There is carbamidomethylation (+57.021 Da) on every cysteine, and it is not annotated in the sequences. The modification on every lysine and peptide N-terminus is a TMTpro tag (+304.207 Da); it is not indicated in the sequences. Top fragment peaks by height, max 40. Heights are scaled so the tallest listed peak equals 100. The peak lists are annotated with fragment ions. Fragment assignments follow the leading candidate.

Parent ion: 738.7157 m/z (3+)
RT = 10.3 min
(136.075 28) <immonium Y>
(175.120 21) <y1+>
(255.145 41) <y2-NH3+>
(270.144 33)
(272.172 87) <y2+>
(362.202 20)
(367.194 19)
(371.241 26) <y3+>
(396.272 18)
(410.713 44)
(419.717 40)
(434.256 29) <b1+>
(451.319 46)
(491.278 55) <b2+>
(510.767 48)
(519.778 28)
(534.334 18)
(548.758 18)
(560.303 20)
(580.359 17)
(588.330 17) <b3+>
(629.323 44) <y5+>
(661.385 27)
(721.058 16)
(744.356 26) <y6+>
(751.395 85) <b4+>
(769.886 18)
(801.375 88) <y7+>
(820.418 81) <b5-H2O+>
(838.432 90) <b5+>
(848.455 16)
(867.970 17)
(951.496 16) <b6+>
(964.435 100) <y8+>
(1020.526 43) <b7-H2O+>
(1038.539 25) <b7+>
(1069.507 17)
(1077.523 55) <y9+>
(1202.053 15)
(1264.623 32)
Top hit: EGPYSISVLYGDEEVPR (prob. 0.99)
Monoisotopic mass: 2213.1177 Da; Mass error: +3.4 ppm; Bonds covered: 15 of 16; Source protein: Filamin-A (FLNA, P21333); Organism: Homo sapiens; Measured neutral mass: 2213.125 Da

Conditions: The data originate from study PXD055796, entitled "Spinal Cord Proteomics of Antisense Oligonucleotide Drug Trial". The material is from Homo sapiens. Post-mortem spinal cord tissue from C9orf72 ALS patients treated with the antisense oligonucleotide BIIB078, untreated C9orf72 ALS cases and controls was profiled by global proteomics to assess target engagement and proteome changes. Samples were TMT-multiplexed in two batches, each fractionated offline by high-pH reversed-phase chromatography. Sample conditions: run type: fraction series; material: spinal cord tissue; extract: high-pH reversed-phase peptide fraction; fraction: 60. Proteins were proteolysed with trypsin. The instrument in this experiment was Orbitrap Astral; ions were fragmented by HCD.